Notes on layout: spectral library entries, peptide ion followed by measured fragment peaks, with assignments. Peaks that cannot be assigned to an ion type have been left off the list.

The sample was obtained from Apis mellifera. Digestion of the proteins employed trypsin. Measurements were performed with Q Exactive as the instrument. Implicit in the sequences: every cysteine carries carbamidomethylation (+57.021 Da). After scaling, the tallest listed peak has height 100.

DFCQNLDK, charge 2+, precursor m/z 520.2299
120.081	100	immonium F
129.102	32	y1-H2O+
130.086	18	y1-NH3+
133.043	19	immonium C(cam)
147.113	31	y1+
235.107	80	a2+
262.142	13	y2+
375.225	7	y3+
403.139	15	internal-CQN
489.271	17	y4+
600.302	15	y5-NH3+
617.323	7	y5+
760.334	7	y6-NH3+
777.363	39	y6+
How sure: 99%

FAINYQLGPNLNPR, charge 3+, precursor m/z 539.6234
120.081	41	immonium F
136.076	100	immonium Y
175.119	52	y1+
191.118	5	a2+
219.113	6	b2+
255.144	8	y2-NH3+
272.170	22	y2+
386.213	9	y3+
499.295	9	y4+
596.310	6	y5-NH3+
613.337	19	y5+
710.387	53	y6+
767.420	61	y7+
880.495	10	y8+
How sure: 99%

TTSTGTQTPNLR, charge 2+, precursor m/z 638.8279
159.076	9	internal-TG
161.092	8	internal-TS-CO
171.076	20	internal-TS-H2O
175.106	18	a2+
175.122	32	y1+
185.092	25	b2-H2O+
189.086	10	internal-TS
203.103	19	b2+
230.113	8	internal-TQ
272.123	10	b3-H2O+
482.270	11	y4-NH3+
499.298	67	y4+
600.346	39	y5+
728.408	38	y6+
829.453	45	y7+
868.460	11	y8-H2O+
886.473	83	y8+
987.517	46	y9+
1074.553	100	y10+
How sure: 99%

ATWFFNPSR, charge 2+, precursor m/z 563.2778
120.081	10	immonium F
145.097	7	a2+
158.093	1	y1-NH3+
159.092	70	immonium W
173.092	4	b2+
175.119	14	y1+
212.104	2	internal-NP
288.135	2	internal-TW
306.159	10	internal-WF-CO
334.155	2	internal-WF
341.157	8	b3-H2O+
342.177	15	y3-NH3+
359.205	15	y3+
456.218	8	y4-NH3+
473.244	19	y4+
620.315	78	y5+
749.371	1	y6-H2O+
750.362	2	y6-NH3+
767.382	100	y6+
953.461	37	y7+
How sure: 99%

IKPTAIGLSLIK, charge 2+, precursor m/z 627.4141
129.102	100	y1-H2O+
130.086	5	y1-NH3+
147.112	7	y1+
171.112	7	internal-IG
173.128	2	internal-LS-CO
181.096	5	internal-PT-H2O
199.108	6	internal-PT
201.122	4	internal-LS
225.159	1	b2-NH3+
242.186	5	b2+
252.134	4	internal-PTA-H2O
260.196	4	y2+
270.145	6	internal-PTA
355.233	2	internal-AIGL
371.227	4	internal-IGLS
373.278	1	y3+
383.228	5	internal-PTAI
440.250	2	internal-PTAIG
460.309	13	y4+
506.825	6	y10++
553.334	5	internal-PTAIGL
573.396	3	y5+
630.419	20	y6+
743.500	11	y7+
814.540	23	y8+
915.585	27	y9+
1012.639	80	y10+
How sure: 99%